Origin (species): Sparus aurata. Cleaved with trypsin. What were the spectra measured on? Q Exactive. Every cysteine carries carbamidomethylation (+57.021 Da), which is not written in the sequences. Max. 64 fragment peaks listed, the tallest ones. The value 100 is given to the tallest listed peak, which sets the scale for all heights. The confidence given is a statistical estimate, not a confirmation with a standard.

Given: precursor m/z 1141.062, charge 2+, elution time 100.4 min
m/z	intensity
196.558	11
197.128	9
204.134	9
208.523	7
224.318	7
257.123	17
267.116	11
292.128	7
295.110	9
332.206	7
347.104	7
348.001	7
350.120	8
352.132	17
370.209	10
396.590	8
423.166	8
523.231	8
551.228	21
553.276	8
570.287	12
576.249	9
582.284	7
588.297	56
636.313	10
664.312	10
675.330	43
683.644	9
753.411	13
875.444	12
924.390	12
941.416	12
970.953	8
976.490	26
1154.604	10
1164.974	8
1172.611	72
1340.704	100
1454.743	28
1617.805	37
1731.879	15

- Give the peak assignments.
  y(2)	204.13
y(6)	588.30
y(7)	675.33
y(9)	875.44
y(10)	976.49
y(12)	1172.61
y(14)	1340.70
y(15)	1454.74
y(16)	1617.81
b(2)	295.11
b(3)	352.13
b(4)	423.17
b(5)	551.23
b(6)	664.31
b(8)	941.42
y(6)-H2O	570.29
y(12)-H2O	1154.60
b(8)-NH3	924.39
a(2)	267.12
a(5)	523.23
a(6)	636.31
internal PV	197.13
internal GAQ	257.12
internal YGA	292.13
internal GAQI	370.21

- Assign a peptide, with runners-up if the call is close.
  {"MYGAQIYNPAPVTSLSPTADGK": "99%"}

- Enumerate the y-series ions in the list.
  y2, y6, y7, y9, y10, y12, y14, y15 and y16.

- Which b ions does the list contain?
  b2, b3, b4, b5, b6 and b8.